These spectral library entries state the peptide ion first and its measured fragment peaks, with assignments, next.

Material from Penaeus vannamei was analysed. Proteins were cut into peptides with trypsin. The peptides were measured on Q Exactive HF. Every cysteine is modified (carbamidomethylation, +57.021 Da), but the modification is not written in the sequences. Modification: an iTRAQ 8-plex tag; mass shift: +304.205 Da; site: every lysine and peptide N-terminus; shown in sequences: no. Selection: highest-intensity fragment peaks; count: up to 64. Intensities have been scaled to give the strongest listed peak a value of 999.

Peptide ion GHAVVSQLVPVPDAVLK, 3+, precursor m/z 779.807
110.071	496	H immonium
132.102	196	?
136.076	507	?
139.086	141	?
141.093	415	?
145.099	156	?
147.110	462	?
149.116	178	?
156.077	125	?
159.104	166	?
160.088	125	?
163.111	123	?
169.134	147	?
173.128	175	?
175.119	199	?
201.123	182	?
201.182	319	?
203.184	603	?
205.190	227	?
219.134	380	?
219.193	295	?
221.194	700	?
221.636	235	?
223.201	233	?
227.102	209	?
232.140	204	?
253.079	462	?
284.123	167	int PDA
285.664	123	b3 2+
286.160	161	?
305.208	364	tag ion
323.217	999	?
335.201	214	b4 2+
343.670	868	?
384.733	264	b5 2+
411.203	170	?
414.269	151	?
419.244	145	b6-H2O 2+
420.235	126	?
425.203	169	?
428.252	123	b6 2+
442.265	431	?
451.314	574	y1
482.715	314	?
483.278	403	b7-H2O 2+
492.280	388	b7 2+
507.268	148	?
511.228	307	?
548.823	246	b8 2+
564.398	224	y2
570.760	127	?
571.317	156	?
622.288	213	?
626.281	132	?
626.781	168	?
686.339	366	?
734.397	159	?
735.379	154	?
849.388	152	?
946.592	232	y6
964.416	123	?
1002.972	143	?
1021.450	168	?
1142.700	212	y8
Probability: 99%

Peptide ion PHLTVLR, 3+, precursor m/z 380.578
110.071	755	H immonium
112.087	32	R-NH3 immonium
131.118	37	?
139.086	76	?
141.093	88	?
143.099	68	?
144.081	38	?
145.100	140	?
147.110	69	?
149.116	49	?
152.606	29	?
153.108	513	?
156.077	401	?
157.097	48	?
158.080	56	?
158.093	32	y1-NH3
158.108	32	?
159.104	79	?
160.088	126	?
160.116	53	?
161.109	32	?
162.091	107	?
163.097	72	?
163.111	74	?
166.062	44	?
175.119	215	y1
186.139	42	?
188.147	73	?
201.182	93	?
203.184	97	?
207.112	999	?
219.192	72	?
221.194	97	?
229.130	51	?
233.164	38	?
235.120	284	?
249.134	37	?
253.129	681	?
256.166	76	?
270.162	156	b2 2+
271.176	82	y2-NH3
274.121	54	?
288.204	39	y2
305.208	271	?
312.173	34	?
323.218	103	?
324.221	180	?
331.229	29	?
342.212	36	?
374.266	32	a1
387.271	44	y3
395.147	31	?
402.262	81	b1
404.274	73	?
413.159	75	?
418.294	76	?
444.293	34	?
451.313	112	?
486.278	52	?
488.319	246	y4
526.243	101	?
539.320	59	b2
601.403	201	y5
738.463	80	y6
Probability: 99%

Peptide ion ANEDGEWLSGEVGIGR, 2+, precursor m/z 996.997
110.071	97	?
112.087	109	R-NH3 immonium
136.075	110	?
139.086	301	?
141.093	355	?
143.099	83	?
147.110	283	?
149.116	260	?
157.096	152	?
158.092	94	y1-NH3
159.090	91	W immonium
159.103	172	?
163.097	80	?
163.110	76	?
171.075	69	?
175.119	355	y1
201.181	151	?
203.183	447	?
205.190	455	?
215.113	78	y2-NH3
219.190	107	?
221.194	282	?
223.201	244	?
232.139	119	y2
253.051	78	?
253.079	999	?
304.221	145	?
305.206	293	?
323.216	91	?
348.247	99	a1
368.102	136	?
376.243	620	b1
402.245	217	y4
451.312	154	?
452.277	135	?
490.285	215	b2
501.315	363	y5
560.862	100	?
603.832	83	?
605.387	454	?
619.323	158	b3
634.393	129	?
687.374	129	y7
734.354	456	b4
774.413	233	y8
775.406	85	?
879.469	74	?
887.484	160	y9
892.423	71	a6
920.417	244	b6
987.979	70	precursor-H2O 2+
988.480	184	precursor-NH3 2+
1073.573	282	y10
1106.496	165	b7
1219.581	121	b8
1259.635	700	y12
1374.661	89	y13
1375.637	68	?
1503.716	90	y14
1617.727	164	y15
1619.728	81	?
1671.770	73	?
1688.770	461	?
1773.797	78	?
Probability: 99%

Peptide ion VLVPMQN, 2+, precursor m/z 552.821
101.071	106	Q immonium
110.071	516	?
133.061	151	y1
136.076	81	?
139.087	53	?
141.093	166	?
145.100	54	?
147.110	172	?
153.104	102	?
156.077	667	?
157.097	62	?
158.080	135	?
159.091	100	?
159.104	84	?
160.090	120	?
160.115	999	?
163.098	140	?
163.111	54	?
173.128	59	?
175.054	60	?
175.119	224	?
189.090	59	?
201.105	133	?
201.183	136	?
203.184	225	?
205.190	81	?
219.192	120	?
221.194	201	?
223.201	81	?
227.066	89	?
229.099	131	?
243.109	178	y2-H2O
244.091	126	y2-NH3
246.127	63	?
253.078	70	?
260.106	54	?
261.118	152	y2
269.161	54	?
274.187	86	?
305.206	146	?
323.217	278	?
357.158	154	int PMQ
363.175	265	?
404.274	397	b1
420.233	183	?
451.317	111	?
472.183	67	y4-NH3
478.284	109	?
480.235	75	?
489.210	101	y4
517.359	566	b2
533.318	96	?
535.312	80	?
588.434	81	a3
596.354	62	?
616.427	435	b3
643.371	173	?
643.871	259	?
678.909	58	?
679.407	134	?
680.390	60	?
681.386	69	?
754.422	55	?
803.451	58	?
Probability: 95%

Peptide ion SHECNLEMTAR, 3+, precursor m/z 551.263
102.055	145	E immonium
110.072	999	H immonium
133.043	152	C(cam) immonium
139.087	115	?
141.093	416	?
143.102	169	?
145.099	227	?
147.110	441	?
149.116	128	?
156.077	227	?
157.096	118	?
158.081	155	?
159.104	259	?
160.088	304	?
163.098	186	?
163.112	171	?
175.120	371	y1
177.114	135	?
194.125	116	?
201.183	601	?
203.184	401	?
205.191	128	?
209.104	144	?
219.193	634	?
221.194	316	?
251.155	347	?
255.086	631	?
256.147	147	b2-H2O 2+
265.153	425	b2 2+
279.191	162	?
305.208	377	?
315.677	123	?
316.151	786	?
323.218	186	?
329.674	391	b3 2+
374.228	278	?
375.177	167	?
376.244	182	?
377.240	160	?
381.214	556	?
392.239	421	b1
395.691	162	?
409.689	213	b4 2+
449.254	114	?
451.318	260	?
466.711	298	b5 2+
477.259	109	?
478.243	300	y4
491.270	244	?
501.305	115	a2
518.239	192	?
529.300	179	b2
533.270	180	?
597.314	151	?
607.288	346	y5
614.341	183	?
675.932	138	?
693.836	107	?
720.371	160	y6
729.388	107	?
800.404	457	?
834.414	173	y7
958.502	243	?
994.445	216	y8
Probability: 99%